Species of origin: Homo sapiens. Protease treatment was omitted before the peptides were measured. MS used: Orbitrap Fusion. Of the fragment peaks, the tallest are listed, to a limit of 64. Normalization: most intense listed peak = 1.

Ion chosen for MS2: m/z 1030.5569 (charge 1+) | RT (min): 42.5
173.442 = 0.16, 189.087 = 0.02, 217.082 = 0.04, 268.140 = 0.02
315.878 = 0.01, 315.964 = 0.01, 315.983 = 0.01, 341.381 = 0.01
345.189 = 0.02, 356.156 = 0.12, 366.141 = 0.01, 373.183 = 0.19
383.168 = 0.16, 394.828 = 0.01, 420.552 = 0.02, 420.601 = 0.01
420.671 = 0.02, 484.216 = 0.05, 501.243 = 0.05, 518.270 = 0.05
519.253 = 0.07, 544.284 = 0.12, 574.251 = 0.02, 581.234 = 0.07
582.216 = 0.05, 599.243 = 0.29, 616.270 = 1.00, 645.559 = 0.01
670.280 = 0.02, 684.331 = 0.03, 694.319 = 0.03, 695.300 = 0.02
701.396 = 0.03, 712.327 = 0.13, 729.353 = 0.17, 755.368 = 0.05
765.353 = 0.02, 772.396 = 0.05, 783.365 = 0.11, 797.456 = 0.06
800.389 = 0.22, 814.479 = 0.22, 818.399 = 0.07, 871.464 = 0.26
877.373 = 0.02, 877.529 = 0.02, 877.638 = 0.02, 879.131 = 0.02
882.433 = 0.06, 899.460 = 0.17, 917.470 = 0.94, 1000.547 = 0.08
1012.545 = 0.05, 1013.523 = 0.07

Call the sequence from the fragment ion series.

Precursor (1+) at m/z 1030.5569: neutral mass 1029.550 Da.

From a start of one proton (1.007), the b ions read from the N-terminal end:
b2 217.082: +216.075 = perhaps C + L/I, or D + T, or E + S (order unknown)
b3 373.183: +156.101 = R
b4 501.243: +128.060 = Q
b5 616.270: +115.027 = D
b6 729.353: +113.083 = L/I
b7 800.389: +71.036 = A
b8 899.460: +99.071 = V
Last b -> MH+ - H2O (whole peptide): 113.09 = L/I

Reading, N- to C-terminus: <gap 216.075>RQDLAVL (unresolved stretches are given as masses). I and L are not distinguished.

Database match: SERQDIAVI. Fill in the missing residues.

SE weighs 216.075, for the gap of 216.075.
Whole peptide: calculated 1029.545 Da, measured 1029.550.

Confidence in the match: high, 99%
Peak labels:
ion	m/z
b_5	616.270
b_5-NH3	599.243
a_8	871.464
y_7	814.479
b_7	800.389
b_3	373.183
b_6	729.353
b_8	899.460
b_6-NH3	712.327
b_7-NH3	783.365
prec-NH3	1013.523
y_7-NH3	797.456
b_8-NH3	882.433
prec-H2O	1012.545
b_4-NH3	484.216
a_7	772.396
b_4	501.243
b_2	217.082
a_3	345.189
a_2	189.087